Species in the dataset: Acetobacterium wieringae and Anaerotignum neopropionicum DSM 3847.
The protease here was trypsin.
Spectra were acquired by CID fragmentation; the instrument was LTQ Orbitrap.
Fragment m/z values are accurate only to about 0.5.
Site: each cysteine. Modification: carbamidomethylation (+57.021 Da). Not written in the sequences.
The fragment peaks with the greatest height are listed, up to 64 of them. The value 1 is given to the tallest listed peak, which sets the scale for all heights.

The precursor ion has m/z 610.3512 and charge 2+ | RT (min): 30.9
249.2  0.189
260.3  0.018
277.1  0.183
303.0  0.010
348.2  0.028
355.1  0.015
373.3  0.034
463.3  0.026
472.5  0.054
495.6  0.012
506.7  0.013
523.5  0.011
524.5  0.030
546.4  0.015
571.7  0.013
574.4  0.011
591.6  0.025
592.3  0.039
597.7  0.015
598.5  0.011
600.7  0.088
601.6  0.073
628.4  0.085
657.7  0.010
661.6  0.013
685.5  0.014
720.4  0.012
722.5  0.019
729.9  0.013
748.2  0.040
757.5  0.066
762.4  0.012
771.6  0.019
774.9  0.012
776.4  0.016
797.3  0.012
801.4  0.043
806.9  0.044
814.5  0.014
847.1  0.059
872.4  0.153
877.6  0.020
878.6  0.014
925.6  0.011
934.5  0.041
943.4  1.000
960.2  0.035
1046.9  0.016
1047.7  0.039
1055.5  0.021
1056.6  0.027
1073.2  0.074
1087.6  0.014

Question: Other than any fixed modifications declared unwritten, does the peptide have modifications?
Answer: No, nothing to report.

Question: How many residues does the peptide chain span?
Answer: Residue count: 11.

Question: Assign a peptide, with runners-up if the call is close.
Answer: YLADEGVVLIK 99%

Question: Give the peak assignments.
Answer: 373.3: y3, 628.4: y6, 757.5: y7, 872.4: y8, 943.4: y9, 1056.6: y10, 277.1: b2, 348.2: b3, 592.3: b5, 748.2: b7, 1055.5: b10-H2O, 249.2: a2

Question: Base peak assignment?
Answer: m/z 943.4 is assigned as y9, that is, the last 9 residues (ADEGVVLIK), charge 1+.

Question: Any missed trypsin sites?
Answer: The peptide contains none.

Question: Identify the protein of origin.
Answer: Molybdopterin molybdenumtransferase (LNN31_13030, A0ABY6HDZ1, Acetobacterium wieringae), residues 484 to 494; it is shared, with other genes numbering 2.